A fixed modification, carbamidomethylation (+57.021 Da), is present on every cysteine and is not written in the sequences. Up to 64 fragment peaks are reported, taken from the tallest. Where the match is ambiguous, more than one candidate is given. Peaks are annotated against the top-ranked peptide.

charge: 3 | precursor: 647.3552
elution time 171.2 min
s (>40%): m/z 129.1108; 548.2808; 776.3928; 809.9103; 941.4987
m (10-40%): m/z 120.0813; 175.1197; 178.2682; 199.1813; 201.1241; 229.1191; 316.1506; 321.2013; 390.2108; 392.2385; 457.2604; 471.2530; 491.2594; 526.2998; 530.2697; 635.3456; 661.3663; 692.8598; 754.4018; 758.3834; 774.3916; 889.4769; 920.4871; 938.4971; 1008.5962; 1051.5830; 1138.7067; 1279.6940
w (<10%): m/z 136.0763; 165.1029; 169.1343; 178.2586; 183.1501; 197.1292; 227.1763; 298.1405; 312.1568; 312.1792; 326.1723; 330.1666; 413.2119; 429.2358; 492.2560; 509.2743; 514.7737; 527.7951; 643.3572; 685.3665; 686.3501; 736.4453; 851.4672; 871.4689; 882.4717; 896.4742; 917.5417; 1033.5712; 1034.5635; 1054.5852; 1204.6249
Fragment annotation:
- y1, 175.1197
- a2, 199.1813
- b2, 227.1763
- int(IDS-H2O), 298.1405
- int(IDS), 316.1506
- int(PID), 326.1723
- y4, 390.2108
- int(IDSL), 429.2358
- y5, 491.2594
- b5-NH3, 509.2743
- b5, 526.2998
- y6-H2O, 530.2697
- y6, 548.2808
- y7-H2O, 643.3572
- y7, 661.3663
- b7, 736.4453
- y8-H2O, 758.3834
- y8, 776.3928
- b8, 851.4672
- y9-H2O, 871.4689
- y9, 889.4769
- b9-H2O, 920.4871
- b9, 938.4971
- b10-H2O, 1033.5712
- b10-NH3, 1034.5635
- b10, 1051.5830
- y12, 1204.6249
- b12, 1279.6940
Peptide candidates:
#1 LLGNQPIDSLLDLGTGTGR (99%)
Modifications: none; Chemical formula: C83H142N24O29; Theoretical neutral mass: 1939.0375 Da; Error: +3.3 ppm; Cleavages seen: 12 of 18; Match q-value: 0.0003; Taxon: Rhizobium etli; Observed mass: 1939.044 Da; Residues the ladder does not order: G3-Q5, P6-I7, G16-G18

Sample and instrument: The sample was obtained from Rhizobium etli CFN 42. Experimental condition: strain: CFN42; material: free-living cells; setting: free-living culture; time: 6 h growth; medium: minimal medium with ammonium chloride and succinate. Proteins were subjected to digestion with trypsin. The spectra come from LTQ, and fragmentation was by HCD.